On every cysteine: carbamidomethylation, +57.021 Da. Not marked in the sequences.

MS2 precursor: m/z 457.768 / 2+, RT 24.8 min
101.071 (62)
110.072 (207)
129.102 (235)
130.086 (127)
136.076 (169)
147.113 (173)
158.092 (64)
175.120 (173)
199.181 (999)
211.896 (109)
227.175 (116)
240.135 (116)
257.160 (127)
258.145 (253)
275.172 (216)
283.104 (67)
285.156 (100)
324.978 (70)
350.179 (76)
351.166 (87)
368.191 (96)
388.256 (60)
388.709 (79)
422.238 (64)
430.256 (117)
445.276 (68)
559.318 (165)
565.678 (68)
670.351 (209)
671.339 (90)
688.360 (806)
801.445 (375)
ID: IIENGIQK (99%)
Chemical formula: C40H71N11O13
Monoisotopic mass: 913.5233 Da
Bonds covered: 7 of 7
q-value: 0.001
Protein match: E3 ubiquitin-protein ligase MGRN1 (Mgrn1, Q5XIQ4)
Organism: Rattus norvegicus
Observed mass: 913.521 Da
What each peak is: {"y1": 147.113, "y2": 275.172, "y3": 388.256, "y4": 445.276, "y5": 559.318, "y6": 688.360, "y7": 801.445, "b2": 227.175, "y1-H2O": 129.102, "y1-NH3": 130.086, "y2-H2O": 257.160, "y2-NH3": 258.145, "y6-H2O": 670.351, "y6-NH3": 671.339, "a2": 199.181, "NGI internal": 285.156, "Imm-Q": 101.071}

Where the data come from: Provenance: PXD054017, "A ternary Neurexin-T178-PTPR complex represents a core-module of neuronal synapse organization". Organisms in this study: Mus musculus and Rattus norvegicus. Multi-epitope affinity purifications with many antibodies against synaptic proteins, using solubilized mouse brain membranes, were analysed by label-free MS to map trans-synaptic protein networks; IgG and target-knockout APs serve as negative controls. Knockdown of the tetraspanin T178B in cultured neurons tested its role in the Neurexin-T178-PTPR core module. Sample conditions: genotype: T178B knockdown (shRNA); treatment: affinity purification with anti-PTPRS; method: Q Exactive HF-X, HCD top25. Peptides were generated by digestion with trypsin.